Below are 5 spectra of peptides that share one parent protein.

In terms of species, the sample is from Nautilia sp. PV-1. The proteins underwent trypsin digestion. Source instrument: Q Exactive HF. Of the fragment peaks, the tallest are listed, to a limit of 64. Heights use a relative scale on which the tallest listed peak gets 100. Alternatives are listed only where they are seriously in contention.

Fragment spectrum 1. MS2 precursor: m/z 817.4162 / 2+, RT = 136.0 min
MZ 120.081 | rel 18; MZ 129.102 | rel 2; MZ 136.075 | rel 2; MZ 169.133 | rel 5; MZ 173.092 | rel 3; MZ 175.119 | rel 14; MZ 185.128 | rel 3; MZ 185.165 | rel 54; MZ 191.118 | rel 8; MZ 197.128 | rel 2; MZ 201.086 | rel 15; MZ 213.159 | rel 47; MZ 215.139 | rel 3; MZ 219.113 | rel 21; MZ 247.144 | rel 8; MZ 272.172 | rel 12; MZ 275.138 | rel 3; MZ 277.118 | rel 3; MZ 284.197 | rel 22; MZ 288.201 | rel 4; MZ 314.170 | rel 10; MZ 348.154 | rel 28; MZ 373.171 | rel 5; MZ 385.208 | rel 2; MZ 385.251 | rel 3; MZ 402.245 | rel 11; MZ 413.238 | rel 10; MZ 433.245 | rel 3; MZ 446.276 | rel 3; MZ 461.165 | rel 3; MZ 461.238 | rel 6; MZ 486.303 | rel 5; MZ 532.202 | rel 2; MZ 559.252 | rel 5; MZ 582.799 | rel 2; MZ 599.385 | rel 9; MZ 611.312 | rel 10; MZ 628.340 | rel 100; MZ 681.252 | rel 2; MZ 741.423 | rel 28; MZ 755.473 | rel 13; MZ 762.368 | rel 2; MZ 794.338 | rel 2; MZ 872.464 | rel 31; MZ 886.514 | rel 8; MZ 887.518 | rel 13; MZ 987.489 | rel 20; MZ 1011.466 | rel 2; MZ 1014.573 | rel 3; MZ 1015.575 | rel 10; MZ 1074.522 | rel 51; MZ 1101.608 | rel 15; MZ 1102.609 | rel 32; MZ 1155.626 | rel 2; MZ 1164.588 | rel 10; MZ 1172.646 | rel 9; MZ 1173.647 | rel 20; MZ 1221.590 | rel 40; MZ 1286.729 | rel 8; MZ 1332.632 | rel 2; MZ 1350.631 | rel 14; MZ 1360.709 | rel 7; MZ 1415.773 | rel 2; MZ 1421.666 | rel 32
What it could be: {"VIAEFSDMLPENLR": "99%"}
Interpreted peaks: [(175.119, "y1"), (288.201, "y2"), (402.245, "y3"), (628.340, "y5"), (741.423, "y6"), (872.464, "y7"), (987.489, "y8"), (1074.522, "y9"), (1221.590, "y10"), (1350.631, "y11"), (1421.666, "y12"), (213.159, "b2"), (284.197, "b3"), (413.238, "b4"), (762.368, "b7"), (611.312, "y5-NH3"), (1332.632, "y11-H2O"), (185.165, "a2"), (173.092, "int AE-CO"), (185.128, "int IA"), (201.086, "int AE"), (277.118, "int EF"), (314.170, "int IAE"), (348.154, "int AEF"), (461.238, "int IAEF"), (120.081, "F immonium")]

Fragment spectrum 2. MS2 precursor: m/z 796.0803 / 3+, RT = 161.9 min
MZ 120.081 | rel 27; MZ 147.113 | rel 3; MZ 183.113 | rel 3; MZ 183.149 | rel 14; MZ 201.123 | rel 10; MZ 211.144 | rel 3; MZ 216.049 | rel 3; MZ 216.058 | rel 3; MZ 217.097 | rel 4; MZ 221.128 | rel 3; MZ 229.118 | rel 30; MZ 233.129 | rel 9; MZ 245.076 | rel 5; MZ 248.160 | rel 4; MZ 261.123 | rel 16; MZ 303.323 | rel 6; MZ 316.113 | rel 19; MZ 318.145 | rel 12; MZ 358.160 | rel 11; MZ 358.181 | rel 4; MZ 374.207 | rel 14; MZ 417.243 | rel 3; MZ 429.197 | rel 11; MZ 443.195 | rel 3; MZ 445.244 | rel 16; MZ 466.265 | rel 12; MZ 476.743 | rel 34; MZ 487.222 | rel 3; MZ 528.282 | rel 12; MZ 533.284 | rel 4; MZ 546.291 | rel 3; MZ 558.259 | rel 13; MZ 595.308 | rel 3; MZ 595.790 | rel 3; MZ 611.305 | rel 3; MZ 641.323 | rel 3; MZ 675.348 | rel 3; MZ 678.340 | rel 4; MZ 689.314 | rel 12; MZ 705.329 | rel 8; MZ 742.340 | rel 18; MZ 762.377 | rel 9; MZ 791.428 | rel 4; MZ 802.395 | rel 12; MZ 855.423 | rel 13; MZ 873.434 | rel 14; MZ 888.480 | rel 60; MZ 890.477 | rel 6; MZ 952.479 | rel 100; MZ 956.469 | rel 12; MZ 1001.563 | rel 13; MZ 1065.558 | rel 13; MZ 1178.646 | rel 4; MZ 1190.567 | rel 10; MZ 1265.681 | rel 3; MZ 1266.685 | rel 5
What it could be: {"IDEAPYLATFSLLPIM[Oxidation]EAFTK": "99%"}
Interpreted peaks: [(147.113, "y1"), (248.160, "y2"), (466.265, "y4"), (595.308, "y5"), (742.340, "y6"), (855.423, "y7"), (952.479, "y8"), (476.743, "y8²⁺"), (1065.558, "y9"), (533.284, "y9²⁺"), (1178.646, "y10"), (1265.681, "y11"), (229.118, "b2"), (358.160, "b3"), (429.197, "b4"), (689.314, "b6"), (802.395, "b7"), (873.434, "b8"), (678.340, "y6-CH4SO"), (791.428, "y7-CH4SO"), (888.480, "y8-CH4SO"), (1001.563, "y9-CH4SO"), (956.469, "b9-H2O"), (1190.567, "b11-H2O"), (201.123, "a2"), (183.149, "int LP-CO"), (211.144, "int LP"), (233.129, "int PY-CO"), (245.076, "int DE"), (261.123, "int PY"), (316.113, "int DEA"), (358.181, "int PIM[Oxidation]"), (374.207, "int PYL"), (445.244, "int APYL"), (487.222, "int PIM[Oxidation]E"), (546.291, "int PYLAT"), (558.259, "int PIM[Oxidation]EA"), (705.329, "int PIM[Oxidation]EAF"), (120.081, "F immonium"), (1266.685, "y11 M+1")]

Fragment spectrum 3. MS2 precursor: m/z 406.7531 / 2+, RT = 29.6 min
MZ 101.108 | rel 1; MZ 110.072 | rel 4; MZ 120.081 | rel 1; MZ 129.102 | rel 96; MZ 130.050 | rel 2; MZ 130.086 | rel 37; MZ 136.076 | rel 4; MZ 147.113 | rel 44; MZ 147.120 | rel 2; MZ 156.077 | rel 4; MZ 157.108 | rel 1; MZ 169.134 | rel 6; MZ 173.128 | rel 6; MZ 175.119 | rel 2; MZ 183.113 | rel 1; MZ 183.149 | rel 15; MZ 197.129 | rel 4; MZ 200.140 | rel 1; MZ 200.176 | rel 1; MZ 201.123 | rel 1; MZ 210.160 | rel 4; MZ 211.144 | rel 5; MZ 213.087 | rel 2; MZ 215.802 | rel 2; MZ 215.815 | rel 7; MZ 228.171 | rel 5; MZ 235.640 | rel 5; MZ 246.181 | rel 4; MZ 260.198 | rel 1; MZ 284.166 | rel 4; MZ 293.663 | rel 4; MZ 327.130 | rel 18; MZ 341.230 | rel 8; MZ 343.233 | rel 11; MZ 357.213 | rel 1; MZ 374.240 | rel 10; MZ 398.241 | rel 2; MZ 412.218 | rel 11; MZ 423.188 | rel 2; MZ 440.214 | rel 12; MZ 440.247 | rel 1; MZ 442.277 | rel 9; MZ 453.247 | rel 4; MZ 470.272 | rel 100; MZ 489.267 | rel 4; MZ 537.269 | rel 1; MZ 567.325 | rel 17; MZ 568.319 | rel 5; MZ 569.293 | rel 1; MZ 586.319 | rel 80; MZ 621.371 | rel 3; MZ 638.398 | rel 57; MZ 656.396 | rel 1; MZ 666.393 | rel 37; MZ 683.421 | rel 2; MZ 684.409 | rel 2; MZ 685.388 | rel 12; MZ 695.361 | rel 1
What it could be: {"RLAEPVK": "98%"}
Interpreted peaks: [(147.113, "y1"), (246.181, "y2"), (343.233, "y3"), (656.396, "y6"), (341.230, "b3"), (470.272, "b4"), (235.640, "b4²⁺"), (567.325, "b5"), (284.166, "b5²⁺"), (666.393, "b6"), (129.102, "y1-H2O"), (130.086, "y1-NH3"), (453.247, "b4-NH3"), (442.277, "a4"), (638.398, "a6"), (398.241, "precursor-NH3²⁺"), (169.134, "int PV-CO"), (197.129, "int PV"), (101.108, "K immonium")]
Apparently also in the isolation window: KVPDNLK [z=2] - b2 228.171, y2 260.198, y3 374.240, b4 440.247, y4 489.267, y5 586.319, y6 685.388

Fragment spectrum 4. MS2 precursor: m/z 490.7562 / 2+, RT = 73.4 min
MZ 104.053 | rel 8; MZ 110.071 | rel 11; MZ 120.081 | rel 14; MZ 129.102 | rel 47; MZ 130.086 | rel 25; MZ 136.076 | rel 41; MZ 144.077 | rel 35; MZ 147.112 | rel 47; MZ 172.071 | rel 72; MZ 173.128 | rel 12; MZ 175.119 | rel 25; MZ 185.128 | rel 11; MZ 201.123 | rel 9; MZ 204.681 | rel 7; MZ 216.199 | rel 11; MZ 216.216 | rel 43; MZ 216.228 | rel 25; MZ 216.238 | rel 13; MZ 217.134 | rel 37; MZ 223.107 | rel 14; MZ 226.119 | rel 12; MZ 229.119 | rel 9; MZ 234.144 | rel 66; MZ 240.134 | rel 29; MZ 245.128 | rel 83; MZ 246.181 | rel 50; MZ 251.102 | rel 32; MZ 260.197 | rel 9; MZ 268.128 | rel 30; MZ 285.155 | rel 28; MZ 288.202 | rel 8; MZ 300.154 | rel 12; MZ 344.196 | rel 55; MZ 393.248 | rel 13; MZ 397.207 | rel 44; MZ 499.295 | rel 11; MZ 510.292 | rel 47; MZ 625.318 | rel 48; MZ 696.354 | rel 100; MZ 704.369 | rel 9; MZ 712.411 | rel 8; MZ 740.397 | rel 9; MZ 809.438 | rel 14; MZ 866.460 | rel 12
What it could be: {"NGLADLYSK": "99%"}
Interpreted peaks: [(147.112, "y1"), (234.144, "y2"), (397.207, "y3"), (510.292, "y4"), (625.318, "y5"), (696.354, "y6"), (809.438, "y7"), (866.460, "y8"), (172.071, "b2"), (285.155, "b3"), (129.102, "y1-H2O"), (130.086, "y1-NH3"), (268.128, "b3-NH3"), (144.077, "a2"), (185.128, "int LA"), (201.123, "int DL-CO"), (223.107, "int YS-CO"), (229.119, "int DL"), (251.102, "int YS"), (300.154, "int LAD"), (136.076, "Y immonium")]

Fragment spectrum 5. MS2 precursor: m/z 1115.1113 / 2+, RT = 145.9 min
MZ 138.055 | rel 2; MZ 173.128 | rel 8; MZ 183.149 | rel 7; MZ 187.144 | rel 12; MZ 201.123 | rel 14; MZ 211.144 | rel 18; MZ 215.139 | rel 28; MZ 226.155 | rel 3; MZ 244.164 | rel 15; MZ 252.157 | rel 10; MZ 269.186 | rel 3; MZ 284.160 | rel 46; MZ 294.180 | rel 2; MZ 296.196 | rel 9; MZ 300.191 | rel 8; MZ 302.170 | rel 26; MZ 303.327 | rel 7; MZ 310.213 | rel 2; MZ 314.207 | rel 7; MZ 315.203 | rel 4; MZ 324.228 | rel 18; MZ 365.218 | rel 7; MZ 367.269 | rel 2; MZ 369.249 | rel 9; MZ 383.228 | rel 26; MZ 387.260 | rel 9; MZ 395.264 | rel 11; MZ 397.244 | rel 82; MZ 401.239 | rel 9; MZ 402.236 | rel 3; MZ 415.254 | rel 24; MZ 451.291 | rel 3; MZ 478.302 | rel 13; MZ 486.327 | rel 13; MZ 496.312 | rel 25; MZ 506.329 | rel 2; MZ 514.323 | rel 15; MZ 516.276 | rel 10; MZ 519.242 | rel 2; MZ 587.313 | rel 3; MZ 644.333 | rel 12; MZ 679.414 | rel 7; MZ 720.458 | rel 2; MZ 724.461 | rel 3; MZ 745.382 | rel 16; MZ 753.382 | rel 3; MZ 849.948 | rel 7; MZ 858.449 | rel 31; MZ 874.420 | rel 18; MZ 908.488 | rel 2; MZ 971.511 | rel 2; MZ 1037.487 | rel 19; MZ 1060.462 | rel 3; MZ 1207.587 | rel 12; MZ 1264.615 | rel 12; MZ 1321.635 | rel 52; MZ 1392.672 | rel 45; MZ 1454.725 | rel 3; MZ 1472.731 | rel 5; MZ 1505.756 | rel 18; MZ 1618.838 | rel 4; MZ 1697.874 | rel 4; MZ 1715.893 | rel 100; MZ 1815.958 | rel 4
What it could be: {"TLSIVPLLAGGGLYETGAGGSAPK": "99%"}
Interpreted peaks: [(244.164, "y2"), (315.203, "y3"), (402.236, "y4"), (516.276, "y6"), (587.313, "y7"), (644.333, "y8"), (745.382, "y9"), (874.420, "y10"), (1037.487, "y11"), (1207.587, "y13"), (1264.615, "y14"), (1321.635, "y15"), (1392.672, "y16"), (1505.756, "y17"), (753.382, "y17²⁺"), (1618.838, "y18"), (1715.893, "y19"), (858.449, "y19²⁺"), (215.139, "b2"), (302.170, "b3"), (415.254, "b4"), (514.323, "b5"), (724.461, "b7"), (226.155, "y2-H2O"), (1697.874, "y19-H2O"), (284.160, "b3-H2O"), (397.244, "b4-H2O"), (496.312, "b5-H2O"), (187.144, "a2"), (387.260, "a4"), (486.327, "a5"), (173.128, "int LS-CO"), (183.149, "int PL-CO"), (201.123, "int LS"), (211.144, "int PL"), (296.196, "int LSI-H2O"), (300.191, "int SIV"), (310.213, "int IVP"), (314.207, "int LSI"), (324.228, "int PLL"), (395.264, "int PLLA")]

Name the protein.
Isocitrate dehydrogenase [NADP] (NAMH_1235, B9L5J0, Nautilia profundicola).

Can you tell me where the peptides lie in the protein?
IDEAPYLATFSLLPIMEAFTK (11-31), VIAEFSDMLPENLR (48-61), RLAEPVK (146-152), NGLADLYSK (294-302), TLSIVPLLAGGGLYETGAGGSAPK (564-587).

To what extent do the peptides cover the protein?
Out of 739 residues, 75; that is 10%.